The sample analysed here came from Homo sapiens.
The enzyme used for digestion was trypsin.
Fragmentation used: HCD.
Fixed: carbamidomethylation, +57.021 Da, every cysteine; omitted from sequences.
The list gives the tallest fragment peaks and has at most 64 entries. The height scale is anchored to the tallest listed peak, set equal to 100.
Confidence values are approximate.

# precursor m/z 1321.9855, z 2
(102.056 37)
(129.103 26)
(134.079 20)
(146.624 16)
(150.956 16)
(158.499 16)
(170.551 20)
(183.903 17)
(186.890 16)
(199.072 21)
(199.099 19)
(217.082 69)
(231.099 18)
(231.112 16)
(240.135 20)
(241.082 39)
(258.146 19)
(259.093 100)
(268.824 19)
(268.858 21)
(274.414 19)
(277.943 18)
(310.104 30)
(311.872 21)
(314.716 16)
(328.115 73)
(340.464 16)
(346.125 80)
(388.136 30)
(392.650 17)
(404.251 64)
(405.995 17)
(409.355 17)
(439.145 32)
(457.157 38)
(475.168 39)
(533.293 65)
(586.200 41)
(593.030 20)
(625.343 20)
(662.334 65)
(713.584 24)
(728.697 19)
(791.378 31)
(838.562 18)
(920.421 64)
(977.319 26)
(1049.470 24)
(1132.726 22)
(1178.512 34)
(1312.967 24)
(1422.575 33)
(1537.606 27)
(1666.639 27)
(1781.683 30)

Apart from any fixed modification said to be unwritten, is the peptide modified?
None.

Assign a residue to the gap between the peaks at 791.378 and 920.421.
The gap comes to 129.043. The residue that fits is glutamate (E), residue mass 129.043.

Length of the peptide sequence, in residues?
21 residues.

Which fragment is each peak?
  102.056 a1
  129.103 y1-H2O
  199.072 internal-ES-H2O
  217.082 internal-ES
  231.099 a2
  241.082 b2-H2O
  258.146 y2-H2O
  259.093 b2
  328.115 b3-H2O
  346.125 b3
  388.136 internal-EEE
  404.251 y3
  457.157 b4-H2O
  475.168 b4
  533.293 y4
  586.200 b5-H2O
  662.334 y5
  791.378 y6
  920.421 y7
  977.319 b8
  1049.470 y8
  1178.512 y9
  1422.575 y11
  1537.606 y12
  1666.639 y13
  1781.683 y14

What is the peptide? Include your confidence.
EESEEEEDEDDEEEEEEEKEK - 0.99

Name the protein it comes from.
Protein DEK (DEK, P35659), residues 30 to 50.

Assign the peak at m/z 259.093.
m/z 259.093: b2, the first 2 residues (EE), charge 1+.

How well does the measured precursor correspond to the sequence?
The theoretical m/z is 1321.9834, which gives an error of +1.6 ppm.